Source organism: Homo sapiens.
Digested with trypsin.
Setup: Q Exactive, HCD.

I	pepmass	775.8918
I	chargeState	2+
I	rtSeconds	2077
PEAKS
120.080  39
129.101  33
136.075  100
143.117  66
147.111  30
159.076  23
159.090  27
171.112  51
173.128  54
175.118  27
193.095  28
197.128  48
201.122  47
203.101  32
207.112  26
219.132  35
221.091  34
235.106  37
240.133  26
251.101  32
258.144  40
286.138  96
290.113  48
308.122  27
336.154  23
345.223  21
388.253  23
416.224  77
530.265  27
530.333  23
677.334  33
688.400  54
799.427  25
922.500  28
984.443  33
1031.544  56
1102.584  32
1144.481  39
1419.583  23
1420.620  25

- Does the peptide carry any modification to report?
  No reportable modification.

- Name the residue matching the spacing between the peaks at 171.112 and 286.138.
  The interval measures 115.026 and matches aspartate (D), residue mass 115.027.

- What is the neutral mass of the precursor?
  1549.769 Da. Working: subtract the proton mass 1.00728 from the m/z, then multiply by 2.

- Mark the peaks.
  - 147.111: y1
- 388.253: y3
- 530.333: y5
- 688.400: y7
- 1031.544: y10
- 1102.584: y11
- 171.112: b2
- 286.138: b3
- 129.101: y1-H2O
- 799.427: y8-NH3
- 143.117: a2
- 258.144: a3
- 136.075: immonium Y

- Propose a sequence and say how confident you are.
  GLDYASQQGTAALQK 99%

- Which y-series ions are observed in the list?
  y1, y3, y5, y7, y10 and y11.

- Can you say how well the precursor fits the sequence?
  m/z (calc) = 775.8941; error = -3.0 ppm.

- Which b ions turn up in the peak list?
  b2 and b3.